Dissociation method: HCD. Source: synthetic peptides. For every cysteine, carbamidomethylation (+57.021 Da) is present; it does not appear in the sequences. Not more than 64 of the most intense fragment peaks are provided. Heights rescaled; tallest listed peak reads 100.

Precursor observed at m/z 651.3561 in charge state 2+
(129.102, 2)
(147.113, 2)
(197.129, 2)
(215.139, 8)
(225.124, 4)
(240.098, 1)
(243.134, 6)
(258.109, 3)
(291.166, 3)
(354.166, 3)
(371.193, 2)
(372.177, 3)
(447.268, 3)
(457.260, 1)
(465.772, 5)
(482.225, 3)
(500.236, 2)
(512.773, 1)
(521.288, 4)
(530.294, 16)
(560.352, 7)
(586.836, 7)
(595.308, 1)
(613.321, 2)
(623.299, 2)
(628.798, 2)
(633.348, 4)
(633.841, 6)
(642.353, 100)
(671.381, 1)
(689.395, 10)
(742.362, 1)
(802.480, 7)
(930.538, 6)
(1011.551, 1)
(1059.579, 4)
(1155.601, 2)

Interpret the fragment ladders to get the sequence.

Since the precursor at m/z 651.3561 has charge 2+, its neutral mass is 1300.698 Da.

From the C-terminus, the y series, with water plus one proton (19.018) as its origin:
y1 147.113: +128.095 = K
y3 291.166: +144.053 = a gap that could be G + S
y4 447.268: +156.102 = R
y5 560.352: +113.084 = L/I
y6 689.395: +129.043 = E
y7 802.480: +113.085 = L/I
y8 930.538: +128.058 = Q
y9 1059.579: +129.041 = E
Final y -> MH+: 242.13 = a gap that could be E + L/I, or K + N

b series | from N-terminus | start H+ (1.007):
b2 243.134: +242.127 = a gap that could be E + L/I, or K + N
b3 372.177: +129.043 = E
b4 500.236: +128.059 = Q
b5 613.321: +113.085 = L/I
b6 742.362: +129.041 = E
b8 1011.551: +269.189 = a gap that could be L/I + R
b10 1155.601: +144.050 = a gap that could be G + S
From the last b ion to the whole peptide (MH+ - H2O): 128.09 = K

These steps get as far as [242.127]EQLELR[144.050]K, leaving the gaps open. L stands for leucine or isoleucine, which have the same mass.

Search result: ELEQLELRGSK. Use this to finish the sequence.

EL accounts for the 242.127 gap (calc. 242.127).
GS accounts for the 144.050 gap (calc. 144.053).
Peptide mass: 1300.699 Da (calculated).

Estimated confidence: 99%
Explained peaks: 129.10 y1-H2O; 147.11 y1; 215.14 a2; 225.12 b2-H2O; 240.10 internal EQ-H2O; 243.13 b2; 258.11 internal EQ; 291.17 y3; 354.17 b3-H2O; 371.19 internal LEQ; 372.18 b3; 447.27 y4; 457.26 y8-NH3++; 465.77 y8++; 482.23 b4-H2O; 500.24 b4; 521.29 y9-H2O++; 530.29 y9++; 560.35 y5; 586.84 y10++; 595.31 b5-H2O; 613.32 b5; 642.35 precursor-H2O++; 671.38 y6-H2O; 689.40 y6; 742.36 b6; 802.48 y7; 930.54 y8; 1011.55 b8; 1059.58 y9; 1155.60 b10